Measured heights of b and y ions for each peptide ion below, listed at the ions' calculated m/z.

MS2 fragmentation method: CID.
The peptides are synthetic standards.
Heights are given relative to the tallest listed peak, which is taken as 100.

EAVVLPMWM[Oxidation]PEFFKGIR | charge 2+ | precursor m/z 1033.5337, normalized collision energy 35
300.16 2 b3
345.22 2 y3
399.22 8 b4
473.32 3 y4
497.28 1 y8++
512.31 8 b5
609.36 2 b6
620.39 3 y5
663.84 2 y10++
729.36 2 y11++
740.40 2 b7
767.46 7 y6
777.88 83 y12++
834.43 33 y13++
861.43 4 b14++
883.96 21 y14++
889.94 11 b15++
896.50 4 y7
926.48 5 b8
933.49 7 y15++
946.48 3 b16++
969.01 11 y16++
993.55 49 y8
1073.52 7 b9
1140.59 9 y9
1299.61 1 b11
1326.67 8 y10
1446.68 1 b12
1457.71 4 y11
1554.76 100 y12
1593.75 1 b13
1667.84 9 y13
1766.91 2 y14
1891.95 3 b16

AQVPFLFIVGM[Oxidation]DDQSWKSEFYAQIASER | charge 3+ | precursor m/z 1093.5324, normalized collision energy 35
391.19 2 y3
462.23 3 y4
575.31 2 y5
656.38 3 b6
703.37 3 y6
714.86 3 y12++
774.41 6 y7
803.45 4 b7
851.42 5 y14++
915.44 3 y15++
916.53 6 b8
937.47 5 y8
972.96 4 y16++
1015.60 6 b9
1030.47 6 y17++
1033.51 1 b18++
1072.62 6 b10
1084.54 5 y9
1103.99 1 y18++
1132.50 31 y19++
1171.56 2 b20++
1182.03 20 y20++
1213.58 2 y10
1238.58 14 y21++
1288.61 2 b22++
1300.62 5 y11
1312.11 21 y22++
1334.68 2 b12
1352.64 1 b23++
1368.65 5 y23++
1442.19 3 y24++
1444.70 4 b25++
1449.71 1 b13
1488.22 1 b26++
1490.71 100 y25++
1540.25 7 y26++
1552.74 2 b27++
1577.77 1 b14
1850.88 1 b16

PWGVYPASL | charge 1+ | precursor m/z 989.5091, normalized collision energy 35
284.14 3 b2
341.16 12 b3
387.22 22 y4
440.23 17 b4
550.29 37 y5
603.29 100 b5
700.35 8 b6
706.38 4 y7
771.38 21 b7
858.41 33 b8
892.46 3 y8

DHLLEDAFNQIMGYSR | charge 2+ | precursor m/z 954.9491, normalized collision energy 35
366.18 34 b3
425.21 5 y3
471.22 2 b8++
479.26 21 b4
482.24 54 y4
528.24 4 b9++
592.27 2 b10++
593.79 2 y10++
608.30 41 b5
613.28 75 y5
648.81 1 b11++
651.30 1 y11++
714.33 2 b12++
715.82 2 y12++
723.33 53 b6
726.36 44 y6
742.85 4 b13++
772.36 5 y13++
794.37 52 b7
828.91 2 y14++
854.42 24 y7
867.89 4 b15++
897.44 46 y15++
941.44 46 b8
968.46 73 y8
1055.48 14 b9
1115.53 78 y9
1183.54 35 b10
1186.57 77 y10
1296.62 68 b11
1301.59 95 y11
1427.66 59 b12
1430.64 100 y12
1484.68 12 b13
1543.72 75 y13
1647.75 29 b14
1656.81 54 y14
1734.78 15 b15